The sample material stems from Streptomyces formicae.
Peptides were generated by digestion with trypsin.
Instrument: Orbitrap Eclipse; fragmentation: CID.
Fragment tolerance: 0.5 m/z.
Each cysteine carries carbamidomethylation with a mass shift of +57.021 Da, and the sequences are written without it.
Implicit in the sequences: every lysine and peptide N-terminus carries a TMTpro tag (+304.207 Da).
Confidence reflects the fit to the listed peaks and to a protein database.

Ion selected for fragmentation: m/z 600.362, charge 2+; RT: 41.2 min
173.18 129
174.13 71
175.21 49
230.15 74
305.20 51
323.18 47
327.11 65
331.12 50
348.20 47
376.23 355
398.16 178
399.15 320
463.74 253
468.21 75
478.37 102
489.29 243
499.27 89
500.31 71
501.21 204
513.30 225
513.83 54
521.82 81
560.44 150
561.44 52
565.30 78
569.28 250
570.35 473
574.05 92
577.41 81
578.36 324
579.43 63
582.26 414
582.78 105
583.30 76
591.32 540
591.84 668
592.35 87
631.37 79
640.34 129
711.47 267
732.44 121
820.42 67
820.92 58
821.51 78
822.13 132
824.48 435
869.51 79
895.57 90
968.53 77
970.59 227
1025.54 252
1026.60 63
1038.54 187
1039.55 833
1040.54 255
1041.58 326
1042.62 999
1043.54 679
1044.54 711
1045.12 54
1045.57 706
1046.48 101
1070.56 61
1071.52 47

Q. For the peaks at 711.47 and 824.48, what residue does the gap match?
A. The residue matching the gap of 113.01 is leucine or isoleucine (L/I), residue mass 113.08.

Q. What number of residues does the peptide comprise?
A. 9 residues in total.

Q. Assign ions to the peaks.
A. y3 (331.12); y4 (468.21); y5 (569.28); y6 (640.34); y7 (711.47); y8 (824.48); b1 (376.23); b2 (489.29); b3 (560.44); b4 (631.37); b5 (732.44); b6 (869.51); b7(2+) (463.74); b8 (1025.54); b8(2+) (513.30); a1 (348.20); precursor-H2O(2+) (591.32); b3 isotope (561.44); b8 isotope (1026.60)

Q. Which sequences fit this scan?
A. ALAATHGVR
ID confidence: 99%

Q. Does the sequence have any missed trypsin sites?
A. It has none.